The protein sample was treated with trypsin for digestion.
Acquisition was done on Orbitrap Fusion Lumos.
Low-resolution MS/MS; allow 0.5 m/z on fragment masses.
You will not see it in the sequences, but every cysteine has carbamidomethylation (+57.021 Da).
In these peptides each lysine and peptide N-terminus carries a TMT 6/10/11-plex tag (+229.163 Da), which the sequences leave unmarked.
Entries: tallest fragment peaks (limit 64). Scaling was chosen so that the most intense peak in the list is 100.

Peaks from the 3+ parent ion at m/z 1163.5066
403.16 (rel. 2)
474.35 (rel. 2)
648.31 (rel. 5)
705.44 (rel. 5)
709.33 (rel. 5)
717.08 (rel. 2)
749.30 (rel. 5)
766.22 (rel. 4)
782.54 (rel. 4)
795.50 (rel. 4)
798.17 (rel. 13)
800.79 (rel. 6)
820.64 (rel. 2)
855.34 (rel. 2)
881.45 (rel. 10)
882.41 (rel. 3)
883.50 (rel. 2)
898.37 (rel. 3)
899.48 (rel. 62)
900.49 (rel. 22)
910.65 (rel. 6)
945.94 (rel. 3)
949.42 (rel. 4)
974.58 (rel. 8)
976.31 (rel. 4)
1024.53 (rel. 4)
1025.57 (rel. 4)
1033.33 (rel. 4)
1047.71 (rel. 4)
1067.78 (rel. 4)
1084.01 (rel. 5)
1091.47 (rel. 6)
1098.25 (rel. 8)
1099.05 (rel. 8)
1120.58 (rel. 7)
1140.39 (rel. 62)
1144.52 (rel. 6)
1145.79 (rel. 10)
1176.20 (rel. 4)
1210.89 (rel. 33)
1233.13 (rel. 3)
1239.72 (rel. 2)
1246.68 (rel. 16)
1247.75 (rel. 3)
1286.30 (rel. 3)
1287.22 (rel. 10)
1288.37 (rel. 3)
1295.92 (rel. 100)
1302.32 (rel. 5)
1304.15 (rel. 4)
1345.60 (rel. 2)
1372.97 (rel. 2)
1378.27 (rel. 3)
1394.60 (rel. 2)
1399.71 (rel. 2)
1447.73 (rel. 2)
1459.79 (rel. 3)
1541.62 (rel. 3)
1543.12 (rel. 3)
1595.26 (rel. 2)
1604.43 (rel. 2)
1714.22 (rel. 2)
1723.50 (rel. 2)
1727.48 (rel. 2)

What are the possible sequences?
DEPQTVPDVPSFGES(+79.97)PPLS(+79.97)PIDM(+15.99)DTQER (confidence 98%)

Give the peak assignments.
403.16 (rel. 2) [?]
474.35 (rel. 2) [b2]
648.31 (rel. 5) [y5]
705.44 (rel. 5) [?]
709.33 (rel. 5) [?]
717.08 (rel. 2) [?]
749.30 (rel. 5) [?]
766.22 (rel. 4) [?]
782.54 (rel. 4) [b5-H2O]
795.50 (rel. 4) [y6]
798.17 (rel. 13) [y13++]
800.79 (rel. 6) [?]
820.64 (rel. 2) [?]
855.34 (rel. 2) [?]
881.45 (rel. 10) [y14++ or b6-H2O]
882.41 (rel. 3) [?]
883.50 (rel. 2) [?]
898.37 (rel. 3) [?]
899.48 (rel. 62) [b6]
900.49 (rel. 22) [b6 13C]
910.65 (rel. 6) [?]
945.94 (rel. 3) [y15++]
949.42 (rel. 4) [?]
974.58 (rel. 8) [y16++]
976.31 (rel. 4) [?]
1024.53 (rel. 4) [?]
1025.57 (rel. 4) [?]
1033.33 (rel. 4) [?]
1047.71 (rel. 4) [?]
1067.78 (rel. 4) [?]
1084.01 (rel. 5) [?]
1091.47 (rel. 6) [?]
1098.25 (rel. 8) [?]
1099.05 (rel. 8) [?]
1120.58 (rel. 7) [y9]
1140.39 (rel. 62) [y19++]
1144.52 (rel. 6) [?]
1145.79 (rel. 10) [?]
1176.20 (rel. 4) [b19-H2O++]
1210.89 (rel. 33) [b9]
1233.13 (rel. 3) [?]
1239.72 (rel. 2) [?]
1246.68 (rel. 16) [y22-H3PO4++]
1247.75 (rel. 3) [?]
1286.30 (rel. 3) [?]
1287.22 (rel. 10) [?]
1288.37 (rel. 3) [?]
1295.92 (rel. 100) [y22++]
1302.32 (rel. 5) [?]
1304.15 (rel. 4) [?]
1345.60 (rel. 2) [?]
1372.97 (rel. 2) [?]
1378.27 (rel. 3) [?]
1394.60 (rel. 2) [?]
1399.71 (rel. 2) [y12-H3PO4]
1447.73 (rel. 2) [?]
1459.79 (rel. 3) [?]
1541.62 (rel. 3) [?]
1543.12 (rel. 3) [?]
1595.26 (rel. 2) [?]
1604.43 (rel. 2) [?]
1714.22 (rel. 2) [?]
1723.50 (rel. 2) [?]
1727.48 (rel. 2) [?]

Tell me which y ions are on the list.
y5, y6, y9, y13, y15, y16, y19 and y22.